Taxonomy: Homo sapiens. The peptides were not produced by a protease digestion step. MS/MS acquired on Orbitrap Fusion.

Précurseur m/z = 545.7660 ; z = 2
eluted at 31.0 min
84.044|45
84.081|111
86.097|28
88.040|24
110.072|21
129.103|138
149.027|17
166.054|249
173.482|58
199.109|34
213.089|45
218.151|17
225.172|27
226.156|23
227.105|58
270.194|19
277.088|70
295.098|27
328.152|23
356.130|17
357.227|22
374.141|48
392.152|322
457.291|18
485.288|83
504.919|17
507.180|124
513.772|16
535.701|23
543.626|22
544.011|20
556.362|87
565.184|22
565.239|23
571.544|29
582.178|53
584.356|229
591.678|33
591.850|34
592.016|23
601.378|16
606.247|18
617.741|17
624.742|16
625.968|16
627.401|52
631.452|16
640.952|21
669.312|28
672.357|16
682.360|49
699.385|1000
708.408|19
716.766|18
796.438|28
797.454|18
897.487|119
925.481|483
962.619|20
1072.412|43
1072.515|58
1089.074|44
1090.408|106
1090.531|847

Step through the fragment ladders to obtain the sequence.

Precursor: m/z 545.7660; charge: 2+; neutral mass: 1089.517 Da.

In the y series, reading runs from the C-terminus and begins at water plus a proton (19.018):
y1 166.054: +147.036 = M(+15.99)
y2 295.098: +129.044 = E
y3 392.152: +97.054 = P
y4 507.180: +115.028 = D
y5 606.247: +99.067 = V
Gap between the last y ion and the whole peptide (MH+): 484.28 = a gap, not read here

Here is the b series, read from the N-terminus and starting from a proton (1.007):
b2 270.194: +269.187 = possibly L/I + R (order not shown)
b3 357.227: +87.033 = S
b4 485.288: +128.061 = Q
b5 584.356: +99.068 = V
b6 699.385: +115.029 = D
b7 796.438: +97.053 = P
b8 925.481: +129.043 = E
From: last b ion; to: whole peptide (MH+ - H2O); difference: 147.03 = M(+15.99)

Combined: [gap 269.187]SQVDPEM(ox). These steps give only the mass of each gap.

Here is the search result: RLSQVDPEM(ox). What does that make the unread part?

269.187: RL, 269.185 by calculation
Calculated mass 1089.512 Da; observed 1089.517 Da.

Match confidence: 99%
Ion assignments: 84.04 immonium E-H2O | 86.10 immonium L/I | 88.04 immonium D | 166.05 y_1 | 199.11 PE-CO internal | 213.09 DP internal | 227.11 PE internal | 270.19 b_2 | 277.09 y_2-H2O | 295.10 y_2 | 328.15 y_3-CH4SO | 357.23 b_3 | 374.14 y_3-H2O | 392.15 y_3 | 457.29 a_4 | 485.29 b_4 | 507.18 y_4 | 513.77 prec-CH4SO(2+) | 556.36 a_5 | 584.36 b_5 | 606.25 y_5 | 682.36 b_6-NH3 | 699.39 b_6 | 796.44 b_7 | 897.49 a_8 | 925.48 b_8 | 1090.53 prec